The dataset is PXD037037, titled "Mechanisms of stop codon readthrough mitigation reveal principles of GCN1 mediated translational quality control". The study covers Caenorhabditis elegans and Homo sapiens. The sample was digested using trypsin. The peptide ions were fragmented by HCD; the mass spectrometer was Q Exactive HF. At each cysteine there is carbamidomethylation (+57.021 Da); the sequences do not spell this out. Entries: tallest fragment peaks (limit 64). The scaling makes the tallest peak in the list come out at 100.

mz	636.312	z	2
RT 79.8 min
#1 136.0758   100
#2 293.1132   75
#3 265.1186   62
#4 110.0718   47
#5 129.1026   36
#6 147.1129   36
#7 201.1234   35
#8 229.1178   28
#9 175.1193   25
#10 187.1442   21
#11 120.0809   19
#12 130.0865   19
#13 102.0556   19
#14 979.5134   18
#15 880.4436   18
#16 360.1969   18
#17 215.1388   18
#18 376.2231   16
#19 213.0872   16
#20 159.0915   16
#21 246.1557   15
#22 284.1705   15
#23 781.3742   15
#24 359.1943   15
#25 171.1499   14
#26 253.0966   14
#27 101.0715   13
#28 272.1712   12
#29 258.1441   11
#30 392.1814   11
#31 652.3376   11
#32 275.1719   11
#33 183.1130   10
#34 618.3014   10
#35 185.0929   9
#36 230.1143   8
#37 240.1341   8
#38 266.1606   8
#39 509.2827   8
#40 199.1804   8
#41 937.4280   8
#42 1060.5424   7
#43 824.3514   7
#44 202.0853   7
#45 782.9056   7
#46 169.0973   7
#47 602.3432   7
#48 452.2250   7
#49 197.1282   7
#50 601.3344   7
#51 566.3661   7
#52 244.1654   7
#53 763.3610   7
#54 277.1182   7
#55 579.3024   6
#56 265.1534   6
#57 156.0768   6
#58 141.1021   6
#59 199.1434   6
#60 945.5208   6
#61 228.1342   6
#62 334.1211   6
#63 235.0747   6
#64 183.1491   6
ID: YEVVEFETQK
Conf.: 0.99
Modifications: none
Theoretical neutral mass: 1270.6081 Da
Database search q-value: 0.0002
Protein: Large ribosomal subunit protein bL9m (mrpl-9, Q95X39)
Ions assigned:
#1 136.0758   100 [Y immonium]
#2 293.1132   75 [b_2]
#3 265.1186   62 [a_2]
#4 110.0718   47 [?]
#5 129.1026   36 [y_1-18]
#6 147.1129   36 [y_1]
#7 201.1234   35 [EV-28 internal]
#8 229.1178   28 [EV internal]
#9 175.1193   25 [?]
#10 187.1442   21 [?]
#11 120.0809   19 [F immonium]
#12 130.0865   19 [y_1-17]
#13 102.0556   19 [E immonium]
#14 979.5134   18 [y_8]
#15 880.4436   18 [y_7]
#16 360.1969   18 [?]
#17 215.1388   18 [?]
#18 376.2231   16 [y_3]
#19 213.0872   16 [?]
#20 159.0915   16 [?]
#21 246.1557   15 [?]
#22 284.1705   15 [?]
#23 781.3742   15 [y_6]
#24 359.1943   15 [y_3-17]
#25 171.1499   14 [VV-28 internal]
#26 253.0966   14 [?]
#27 101.0715   13 [Q immonium]
#28 272.1712   12 [?]
#29 258.1441   11 [y_2-17]
#30 392.1814   11 [b_3]
#31 652.3376   11 [y_5]
#32 275.1719   11 [y_2]
#33 183.1130   10 [?]
#34 618.3014   10 [?]
#35 185.0929   9 [?]
#36 230.1143   8 [TQ internal]
#37 240.1341   8 [?]
#38 266.1606   8 [?]
#39 509.2827   8 [?]
#40 199.1804   8 [?]
#41 937.4280   8 [?]
#42 1060.5424   7 [?]
#43 824.3514   7 [?]
#44 202.0853   7 [?]
#45 782.9056   7 [?]
#46 169.0973   7 [?]
#47 602.3432   7 [?]
#48 452.2250   7 [?]
#49 197.1282   7 [?]
#50 601.3344   7 [?]
#51 566.3661   7 [?]
#52 244.1654   7 [?]
#53 763.3610   7 [y_6-18]
#54 277.1182   7 [EF internal]
#55 579.3024   6 [?]
#56 265.1534   6 [?]
#57 156.0768   6 [?]
#58 141.1021   6 [?]
#59 199.1434   6 [VV internal]
#60 945.5208   6 [?]
#61 228.1342   6 [?]
#62 334.1211   6 [?]
#63 235.0747   6 [?]
#64 183.1491   6 [?]